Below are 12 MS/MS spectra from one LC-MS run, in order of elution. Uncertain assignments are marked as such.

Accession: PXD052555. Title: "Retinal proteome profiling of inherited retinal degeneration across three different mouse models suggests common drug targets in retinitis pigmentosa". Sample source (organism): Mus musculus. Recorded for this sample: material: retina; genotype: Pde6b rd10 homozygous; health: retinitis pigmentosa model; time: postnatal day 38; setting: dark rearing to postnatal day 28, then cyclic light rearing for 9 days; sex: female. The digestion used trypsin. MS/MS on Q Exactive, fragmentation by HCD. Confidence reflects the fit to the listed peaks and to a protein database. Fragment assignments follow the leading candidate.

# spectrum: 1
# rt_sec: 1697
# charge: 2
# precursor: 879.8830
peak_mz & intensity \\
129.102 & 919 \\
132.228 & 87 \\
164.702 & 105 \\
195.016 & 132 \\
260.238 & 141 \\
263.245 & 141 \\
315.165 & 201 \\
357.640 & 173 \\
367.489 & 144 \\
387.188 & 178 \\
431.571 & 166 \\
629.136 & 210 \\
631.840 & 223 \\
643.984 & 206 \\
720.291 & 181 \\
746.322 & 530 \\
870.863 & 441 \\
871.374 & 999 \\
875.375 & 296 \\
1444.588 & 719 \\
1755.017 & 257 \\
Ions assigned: y6 746.322, y7 875.375, y12 1444.588, b3 315.165, y1-H2O 129.102, y3-H2O 387.188, p-H2O++ 870.863, p-NH3++ 871.374
Best match: EGKPEDEVEPEDEEK 60%

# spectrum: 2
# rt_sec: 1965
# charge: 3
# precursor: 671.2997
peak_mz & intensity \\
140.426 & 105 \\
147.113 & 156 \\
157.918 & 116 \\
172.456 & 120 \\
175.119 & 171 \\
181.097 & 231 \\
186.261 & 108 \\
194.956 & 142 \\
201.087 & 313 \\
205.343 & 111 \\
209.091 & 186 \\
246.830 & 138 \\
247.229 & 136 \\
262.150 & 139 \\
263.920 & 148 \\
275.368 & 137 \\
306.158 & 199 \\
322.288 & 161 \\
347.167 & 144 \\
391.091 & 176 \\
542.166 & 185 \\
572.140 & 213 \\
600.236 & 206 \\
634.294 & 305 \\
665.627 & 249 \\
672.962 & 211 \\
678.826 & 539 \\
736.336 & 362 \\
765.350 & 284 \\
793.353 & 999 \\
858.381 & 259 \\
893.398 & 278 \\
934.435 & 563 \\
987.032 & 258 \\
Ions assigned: y1 175.119, y2 306.158, y5 634.294, y12++ 678.826, y13++ 736.336, y15++ 793.353, y17++ 893.398, b2-H2O 209.091, p-NH3+++ 665.627, internal AE 201.087
Best match: EPAEGGDGSHRLGDAQEMR 90%
Backbone bonds with an ion: 7 of 18

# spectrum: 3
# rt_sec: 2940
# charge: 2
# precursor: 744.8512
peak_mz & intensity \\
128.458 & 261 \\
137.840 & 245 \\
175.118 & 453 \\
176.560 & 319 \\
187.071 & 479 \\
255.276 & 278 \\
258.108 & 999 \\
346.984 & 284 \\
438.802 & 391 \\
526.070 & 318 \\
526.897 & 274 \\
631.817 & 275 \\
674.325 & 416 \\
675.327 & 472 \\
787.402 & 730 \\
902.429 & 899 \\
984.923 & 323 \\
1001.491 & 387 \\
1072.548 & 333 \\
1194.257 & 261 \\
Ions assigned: y1 175.118, y8 674.325, y9 787.402, y10 902.429, y11 1001.491, y12 1072.548, internal GEA 258.108
Best match: ETGEAVDLGAAGAGDR 90%
Backbone bonds with an ion: 6 of 15

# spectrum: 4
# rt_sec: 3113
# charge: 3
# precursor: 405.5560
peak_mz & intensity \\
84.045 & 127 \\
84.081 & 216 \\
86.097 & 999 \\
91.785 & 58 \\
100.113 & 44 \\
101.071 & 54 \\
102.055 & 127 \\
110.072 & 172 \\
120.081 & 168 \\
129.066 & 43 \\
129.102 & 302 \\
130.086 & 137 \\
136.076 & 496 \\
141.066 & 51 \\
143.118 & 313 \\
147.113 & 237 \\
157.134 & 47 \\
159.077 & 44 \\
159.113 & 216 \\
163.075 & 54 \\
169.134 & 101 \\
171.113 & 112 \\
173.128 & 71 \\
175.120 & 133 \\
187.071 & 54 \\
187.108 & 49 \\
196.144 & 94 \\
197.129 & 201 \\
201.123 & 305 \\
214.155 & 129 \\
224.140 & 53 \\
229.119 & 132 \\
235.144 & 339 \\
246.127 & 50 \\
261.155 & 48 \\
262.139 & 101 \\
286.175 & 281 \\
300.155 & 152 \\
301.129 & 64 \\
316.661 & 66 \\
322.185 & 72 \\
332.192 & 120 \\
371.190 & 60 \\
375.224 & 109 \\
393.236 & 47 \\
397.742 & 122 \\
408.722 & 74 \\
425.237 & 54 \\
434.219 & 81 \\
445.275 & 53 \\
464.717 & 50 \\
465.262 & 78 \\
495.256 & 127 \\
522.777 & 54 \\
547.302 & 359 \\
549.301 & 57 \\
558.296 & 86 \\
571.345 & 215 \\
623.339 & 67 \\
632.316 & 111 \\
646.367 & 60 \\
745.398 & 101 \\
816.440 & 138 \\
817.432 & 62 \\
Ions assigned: y1 147.113, y2 261.155, y3 332.192, y4 495.256, y5 632.316, y5++ 316.661, y6 745.398, y7 816.440, y7++ 408.722, y8++ 465.262, y9++ 522.777, y10++ 558.296, b2 171.113, y1-H2O 129.102, y1-NH3 130.086, a2 143.118, internal AD-CO 159.077, internal AD 187.071, internal DI-CO 201.123, internal DI 229.119, internal ADI 300.155, internal HY 301.129, internal ALH 322.185, internal ADIA 371.190, Imm-K-NH3 84.081, Imm-L/I 86.097, Imm-H 110.072, Imm-Y 136.076
Best match: VADIALHYANK 99%
Backbone bonds with an ion: 10 of 10

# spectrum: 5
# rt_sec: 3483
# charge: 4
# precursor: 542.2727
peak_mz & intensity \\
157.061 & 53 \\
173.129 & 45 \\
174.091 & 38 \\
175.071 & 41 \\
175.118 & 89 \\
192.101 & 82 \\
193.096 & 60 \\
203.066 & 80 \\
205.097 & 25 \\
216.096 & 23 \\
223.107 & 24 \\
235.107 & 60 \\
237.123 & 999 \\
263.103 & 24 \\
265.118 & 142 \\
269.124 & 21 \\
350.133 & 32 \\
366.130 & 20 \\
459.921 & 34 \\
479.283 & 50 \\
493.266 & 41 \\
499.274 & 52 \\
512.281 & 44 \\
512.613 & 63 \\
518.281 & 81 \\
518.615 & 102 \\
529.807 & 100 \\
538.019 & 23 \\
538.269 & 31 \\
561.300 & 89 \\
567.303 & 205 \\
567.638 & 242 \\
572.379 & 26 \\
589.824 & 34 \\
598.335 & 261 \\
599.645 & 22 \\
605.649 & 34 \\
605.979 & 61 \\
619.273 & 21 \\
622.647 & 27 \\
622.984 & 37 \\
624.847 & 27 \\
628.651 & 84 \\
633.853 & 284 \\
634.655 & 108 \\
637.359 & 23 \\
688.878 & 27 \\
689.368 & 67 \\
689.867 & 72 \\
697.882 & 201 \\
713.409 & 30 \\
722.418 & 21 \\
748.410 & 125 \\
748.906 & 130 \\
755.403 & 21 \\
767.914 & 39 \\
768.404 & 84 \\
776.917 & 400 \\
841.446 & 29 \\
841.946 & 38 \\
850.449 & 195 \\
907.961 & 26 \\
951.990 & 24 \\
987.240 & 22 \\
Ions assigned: y1 175.118, y8++ 479.283, y9++ 529.807, y10++ 598.335, y11++ 633.853, y12++ 697.882, y13++ 748.410, y13+++ 499.274, y14++ 776.917, y14+++ 518.281, y15++ 850.449, y15+++ 567.303, y16++ 907.961, y16+++ 605.649, y17+++ 634.655, b2 265.118, y10-NH3++ 589.824, y11-H2O++ 624.847, y12-H2O++ 688.878, y12-NH3++ 689.368, y14-H2O++ 767.914, y14-NH3++ 768.404, y15-H2O++ 841.446, y15-NH3++ 841.946, a2 237.123, p-NH3++++ 538.019, internal SD-CO 175.071, internal SD 203.066, internal FG 205.097, internal QS 216.096, internal DF-CO 235.107, internal DF 263.103, internal SDF 350.133, internal YSD 366.130, y14+++ isotope 518.615, p-NH3++++ isotope 538.269, y15+++ isotope 567.638, y16+++ isotope 605.979, y12-NH3++ isotope 689.867, y13++ isotope 748.906
Best match: TYSDFGTQAHTGQLQSIRR 99%
Backbone bonds with an ion: 11 of 18

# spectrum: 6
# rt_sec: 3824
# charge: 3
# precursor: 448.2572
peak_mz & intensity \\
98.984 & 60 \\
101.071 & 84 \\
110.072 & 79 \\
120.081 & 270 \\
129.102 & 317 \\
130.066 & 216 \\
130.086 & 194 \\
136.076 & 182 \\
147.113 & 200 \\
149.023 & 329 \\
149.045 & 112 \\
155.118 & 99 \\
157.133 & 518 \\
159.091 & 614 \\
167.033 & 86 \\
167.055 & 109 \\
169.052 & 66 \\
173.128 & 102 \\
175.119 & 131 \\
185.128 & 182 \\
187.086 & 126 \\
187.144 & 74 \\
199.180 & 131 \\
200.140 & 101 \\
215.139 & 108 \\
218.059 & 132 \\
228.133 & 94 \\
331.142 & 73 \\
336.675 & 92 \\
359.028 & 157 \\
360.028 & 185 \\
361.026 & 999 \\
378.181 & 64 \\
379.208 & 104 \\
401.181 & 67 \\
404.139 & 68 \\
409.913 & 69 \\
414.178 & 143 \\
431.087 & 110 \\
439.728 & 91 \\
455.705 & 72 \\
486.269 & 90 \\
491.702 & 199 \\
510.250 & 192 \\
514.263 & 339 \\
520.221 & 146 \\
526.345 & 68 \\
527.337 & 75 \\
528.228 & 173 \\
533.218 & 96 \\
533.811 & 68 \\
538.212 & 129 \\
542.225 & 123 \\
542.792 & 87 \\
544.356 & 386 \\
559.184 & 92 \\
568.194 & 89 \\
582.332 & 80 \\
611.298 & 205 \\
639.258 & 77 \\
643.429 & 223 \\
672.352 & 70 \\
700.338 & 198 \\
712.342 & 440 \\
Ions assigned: y1 147.113, y4 544.356, y5 643.429, y9+++ 409.913, b3 401.181, b4 514.263, b5 700.338, y1-H2O 129.102, y1-NH3 130.086, y3-NH3++ 200.140, y4-H2O 526.345, y4-NH3 527.337, a4 486.269, Imm-Q 101.071, Imm-W 159.091
Best match: DRELWVQRLK 98%
Backbone bonds with an ion: 6 of 9
Apparently also in the isolation window: ALTTMGFR (2+, m/z 448.74): y1 175.119, b2 185.128, y3 379.208, y4 510.250, y5 611.298, y6 712.342

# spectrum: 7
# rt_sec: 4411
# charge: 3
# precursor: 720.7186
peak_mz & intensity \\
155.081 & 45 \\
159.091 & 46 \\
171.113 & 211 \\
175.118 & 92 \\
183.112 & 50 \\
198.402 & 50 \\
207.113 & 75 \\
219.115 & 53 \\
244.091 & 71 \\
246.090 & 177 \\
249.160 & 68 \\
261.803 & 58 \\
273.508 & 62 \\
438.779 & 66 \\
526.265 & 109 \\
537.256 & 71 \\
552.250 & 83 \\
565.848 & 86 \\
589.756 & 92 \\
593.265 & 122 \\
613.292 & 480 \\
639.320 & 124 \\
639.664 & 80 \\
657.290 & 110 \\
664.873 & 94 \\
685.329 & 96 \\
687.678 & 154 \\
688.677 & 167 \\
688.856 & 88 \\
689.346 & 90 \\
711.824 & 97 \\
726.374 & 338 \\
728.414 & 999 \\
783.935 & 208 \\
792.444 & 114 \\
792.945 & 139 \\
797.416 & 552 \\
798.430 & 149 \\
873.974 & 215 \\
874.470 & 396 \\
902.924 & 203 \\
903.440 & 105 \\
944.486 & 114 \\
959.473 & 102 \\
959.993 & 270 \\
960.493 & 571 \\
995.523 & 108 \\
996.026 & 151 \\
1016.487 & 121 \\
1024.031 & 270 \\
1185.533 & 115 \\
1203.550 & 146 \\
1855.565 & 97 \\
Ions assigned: y12++ 728.414, y13++ 792.444, y14++ 873.974, y16++ 959.993, y17++ 995.523, y18++ 1024.031, b2 171.113, y13-NH3++ 783.935, internal AGD 244.091, y13++ isotope 792.945, y14++ isotope 874.470, y16++ isotope 960.493, y17++ isotope 996.026
Best match: IGAGDYQPTEQDILRTRVK 90%
Backbone bonds with an ion: 6 of 18

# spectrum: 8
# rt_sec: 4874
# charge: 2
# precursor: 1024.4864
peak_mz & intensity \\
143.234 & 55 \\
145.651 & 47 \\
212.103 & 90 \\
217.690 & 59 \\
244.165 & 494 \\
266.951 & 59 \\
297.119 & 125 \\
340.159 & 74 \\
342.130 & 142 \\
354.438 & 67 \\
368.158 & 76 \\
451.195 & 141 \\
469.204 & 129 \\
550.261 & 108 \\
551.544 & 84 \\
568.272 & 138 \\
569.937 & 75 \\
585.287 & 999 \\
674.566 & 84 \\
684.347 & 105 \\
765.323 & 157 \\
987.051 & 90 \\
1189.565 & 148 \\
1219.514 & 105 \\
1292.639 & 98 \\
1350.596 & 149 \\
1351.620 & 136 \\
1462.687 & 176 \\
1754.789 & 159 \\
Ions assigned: y2 244.165, y5 585.287, y6 684.347, y11 1189.565, y13 1462.687, b3-H2O 297.119, b4-H2O 368.158, b5-H2O 469.204, b6-H2O 568.272, internal PED 342.130
Best match: EQGATVLC[+57.0215]GGEVYVPEDPK 90%
Backbone bonds with an ion: 5 of 18

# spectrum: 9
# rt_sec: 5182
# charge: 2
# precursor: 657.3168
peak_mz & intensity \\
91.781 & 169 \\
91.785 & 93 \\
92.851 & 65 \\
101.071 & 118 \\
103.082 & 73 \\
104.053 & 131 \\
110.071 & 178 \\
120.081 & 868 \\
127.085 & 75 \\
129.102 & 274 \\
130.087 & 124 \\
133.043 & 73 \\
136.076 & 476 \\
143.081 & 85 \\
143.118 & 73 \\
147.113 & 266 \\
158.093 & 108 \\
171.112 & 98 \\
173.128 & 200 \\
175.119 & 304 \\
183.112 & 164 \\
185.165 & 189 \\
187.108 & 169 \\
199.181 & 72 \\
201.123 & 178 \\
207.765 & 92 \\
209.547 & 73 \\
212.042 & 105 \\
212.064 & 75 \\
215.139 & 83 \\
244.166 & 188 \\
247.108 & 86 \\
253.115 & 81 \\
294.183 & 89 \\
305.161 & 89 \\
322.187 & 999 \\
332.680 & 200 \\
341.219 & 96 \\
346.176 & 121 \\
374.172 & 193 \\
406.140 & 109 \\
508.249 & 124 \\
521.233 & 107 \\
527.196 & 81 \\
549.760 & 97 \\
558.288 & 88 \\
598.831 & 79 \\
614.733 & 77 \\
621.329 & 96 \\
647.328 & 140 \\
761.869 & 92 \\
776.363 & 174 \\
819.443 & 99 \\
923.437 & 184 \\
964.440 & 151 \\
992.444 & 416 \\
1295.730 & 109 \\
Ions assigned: y1 175.119, y2 322.187, y4 508.249, y5++ 332.680, b3 374.172, b4 521.233, b8 992.444, y1-NH3 158.093, y2-NH3 305.161, y5-NH3 647.328, y6-NH3 776.363, y7-NH3 923.437, a2 247.108, a3 346.176, Imm-Q 101.071, Imm-F 120.081, Imm-Y 136.076
Best match: [-17.0265]-QYVFERGEFR 99%
Backbone bonds with an ion: 6 of 9

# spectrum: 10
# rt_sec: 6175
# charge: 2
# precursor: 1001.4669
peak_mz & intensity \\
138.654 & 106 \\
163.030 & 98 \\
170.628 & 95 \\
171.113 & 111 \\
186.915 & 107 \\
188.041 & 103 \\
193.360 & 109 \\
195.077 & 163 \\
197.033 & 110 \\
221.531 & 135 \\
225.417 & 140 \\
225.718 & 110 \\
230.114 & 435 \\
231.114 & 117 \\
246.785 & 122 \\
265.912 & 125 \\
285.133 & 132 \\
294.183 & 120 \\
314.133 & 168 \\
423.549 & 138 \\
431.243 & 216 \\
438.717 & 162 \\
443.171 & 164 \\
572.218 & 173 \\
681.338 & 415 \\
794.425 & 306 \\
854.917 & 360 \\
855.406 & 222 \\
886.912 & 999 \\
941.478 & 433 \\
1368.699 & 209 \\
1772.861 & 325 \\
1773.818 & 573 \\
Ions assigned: y2 294.183, y3 431.243, y5 681.338, y6 794.425, y7 941.478, y14++ 886.912, b2 230.114, y14-CH4SO++ 854.917, internal PTD 314.133, internal PTDEE 572.218
Best match: TQPTDEEM[+15.9949]LFIYSHFK 90%
Backbone bonds with an ion: 6 of 15

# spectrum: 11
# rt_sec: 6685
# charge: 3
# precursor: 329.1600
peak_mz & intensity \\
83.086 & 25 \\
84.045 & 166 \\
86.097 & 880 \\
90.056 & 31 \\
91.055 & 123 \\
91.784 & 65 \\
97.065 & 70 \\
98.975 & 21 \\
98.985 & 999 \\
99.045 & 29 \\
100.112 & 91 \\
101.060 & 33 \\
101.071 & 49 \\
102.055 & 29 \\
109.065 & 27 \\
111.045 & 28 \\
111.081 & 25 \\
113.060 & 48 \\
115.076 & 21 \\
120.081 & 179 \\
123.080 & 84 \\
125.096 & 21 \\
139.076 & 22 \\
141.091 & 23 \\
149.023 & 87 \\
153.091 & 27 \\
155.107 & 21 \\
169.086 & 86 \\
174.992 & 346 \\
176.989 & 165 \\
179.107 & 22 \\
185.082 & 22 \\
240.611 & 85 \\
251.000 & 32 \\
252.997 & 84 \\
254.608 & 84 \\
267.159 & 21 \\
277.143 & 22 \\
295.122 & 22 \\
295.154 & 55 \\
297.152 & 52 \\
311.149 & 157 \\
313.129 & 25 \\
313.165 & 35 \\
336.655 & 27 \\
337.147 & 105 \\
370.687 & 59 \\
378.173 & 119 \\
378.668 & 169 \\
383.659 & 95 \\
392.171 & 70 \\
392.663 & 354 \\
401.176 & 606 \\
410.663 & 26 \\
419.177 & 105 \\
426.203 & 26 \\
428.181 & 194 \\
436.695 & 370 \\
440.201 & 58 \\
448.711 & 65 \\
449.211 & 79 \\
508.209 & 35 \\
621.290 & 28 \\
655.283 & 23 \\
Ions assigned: y5++ 337.147, y6++ 401.176, y7++ 436.695, y5-H2O 655.283, y6-H2O++ 392.171, y6-NH3++ 392.663, y7-NH3++ 428.181, Imm-Q-NH3 84.045, Imm-L/I 86.097, Imm-Q 101.071
Best match: LAQTYM[+15.9949]DK 70%

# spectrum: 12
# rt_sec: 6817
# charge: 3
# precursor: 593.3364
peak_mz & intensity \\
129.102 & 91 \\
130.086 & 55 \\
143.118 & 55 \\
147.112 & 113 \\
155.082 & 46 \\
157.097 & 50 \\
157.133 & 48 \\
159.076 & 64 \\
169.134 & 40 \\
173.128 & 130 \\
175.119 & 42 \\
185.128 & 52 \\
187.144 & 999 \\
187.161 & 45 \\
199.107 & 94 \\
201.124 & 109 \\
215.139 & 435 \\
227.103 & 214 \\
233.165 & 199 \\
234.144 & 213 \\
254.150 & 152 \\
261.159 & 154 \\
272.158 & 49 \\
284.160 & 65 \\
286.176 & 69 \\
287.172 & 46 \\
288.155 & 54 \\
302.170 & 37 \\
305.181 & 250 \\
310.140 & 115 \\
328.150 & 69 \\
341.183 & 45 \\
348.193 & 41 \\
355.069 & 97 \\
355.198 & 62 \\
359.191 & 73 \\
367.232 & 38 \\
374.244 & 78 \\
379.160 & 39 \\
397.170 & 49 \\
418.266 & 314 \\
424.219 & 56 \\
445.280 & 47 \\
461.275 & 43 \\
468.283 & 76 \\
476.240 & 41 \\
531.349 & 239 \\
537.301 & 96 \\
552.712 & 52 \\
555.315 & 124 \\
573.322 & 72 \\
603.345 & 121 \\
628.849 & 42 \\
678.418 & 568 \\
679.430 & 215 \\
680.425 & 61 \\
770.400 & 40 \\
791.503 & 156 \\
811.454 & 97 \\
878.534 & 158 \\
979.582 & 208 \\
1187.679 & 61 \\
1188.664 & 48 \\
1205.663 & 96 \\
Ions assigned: y1 147.112, y2 234.144, y3 305.181, y4 418.266, y5 531.349, y6 678.418, y7 791.503, y8 878.534, y9 979.582, y11++ 603.345, b2 215.139, b3 286.176, b6 573.322, y1-H2O 129.102, y1-NH3 130.086, y3-H2O 287.172, y3-NH3 288.155, y4-NH3++ 201.124, b4-H2O 355.198, b5-H2O 468.283, b6-H2O 555.315, a2 187.144, internal LA-CO 157.133, internal AS 159.076, internal LA 185.128, internal PE-CO 199.107, internal PE 227.103, internal LF-CO 233.165, internal LAS-H2O 254.150, internal LF 261.159, internal LAS 272.158, internal TSL-H2O 284.160, internal TSL 302.170, internal PET-H2O 310.140, internal PET 328.150, internal SLF 348.193, internal ASLS 359.191, internal LFI 374.244, internal FIIA 445.280, internal SLFI 461.275
Best match: TLASLSPETSLFIIASK 99%
Backbone bonds with an ion: 12 of 16